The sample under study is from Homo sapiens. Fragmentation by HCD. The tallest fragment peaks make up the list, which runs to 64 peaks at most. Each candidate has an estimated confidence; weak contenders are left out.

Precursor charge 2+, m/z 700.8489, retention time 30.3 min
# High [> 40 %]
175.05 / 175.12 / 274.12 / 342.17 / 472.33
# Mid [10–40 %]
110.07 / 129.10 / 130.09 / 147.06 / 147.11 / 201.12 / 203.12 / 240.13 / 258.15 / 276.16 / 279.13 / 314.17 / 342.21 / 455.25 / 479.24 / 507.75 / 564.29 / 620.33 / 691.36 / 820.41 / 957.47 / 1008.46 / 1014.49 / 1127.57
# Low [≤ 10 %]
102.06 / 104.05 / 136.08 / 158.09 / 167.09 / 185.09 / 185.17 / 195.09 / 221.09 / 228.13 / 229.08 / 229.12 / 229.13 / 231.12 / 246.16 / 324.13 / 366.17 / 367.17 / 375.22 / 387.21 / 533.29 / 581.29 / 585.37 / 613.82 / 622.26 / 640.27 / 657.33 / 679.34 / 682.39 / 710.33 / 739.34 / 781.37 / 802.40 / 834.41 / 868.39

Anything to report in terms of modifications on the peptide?
Yes. Present: carbamylation on the N-terminus.

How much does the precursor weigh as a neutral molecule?
It comes to 1399.683 Da, via (m/z − 1.00728) × 2.

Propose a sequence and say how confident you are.
(+43.01)-MVLGHEASGTVEK (confidence 0.99)

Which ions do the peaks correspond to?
{"102.06": "imm E", "104.05": "imm M", "110.07": "imm H", "129.10": "y1-H2O", "130.09": "y1-NH3", "147.06": "a1", "147.11": "y1", "167.09": "int GH-CO", "175.05": "b1", "195.09": "int GH", "201.12": "int TV", "229.12": "int VE", "258.15": "y2-H2O", "274.12": "b2", "276.16": "y2", "324.13": "int GHE", "375.22": "y3", "387.21": "b3", "479.24": "y9++", "507.75": "y10++", "533.29": "y5", "564.29": "y11++", "581.29": "b5", "613.82": "y12++", "620.33": "y6", "691.36": "y7", "710.33": "b6", "781.37": "b7", "802.40": "y8-H2O", "820.41": "y8", "957.47": "y9", "1008.46": "b10-H2O", "1014.49": "y10", "1127.57": "y11"}

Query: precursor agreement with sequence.
m/z (calc) = 700.8456; error = +4.8 ppm.

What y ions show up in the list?
y1, y2, y3, y5, y6, y7, y8, y9, y10, y11 and y12.

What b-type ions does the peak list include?
b1, b2, b3, b5, b6 and b7.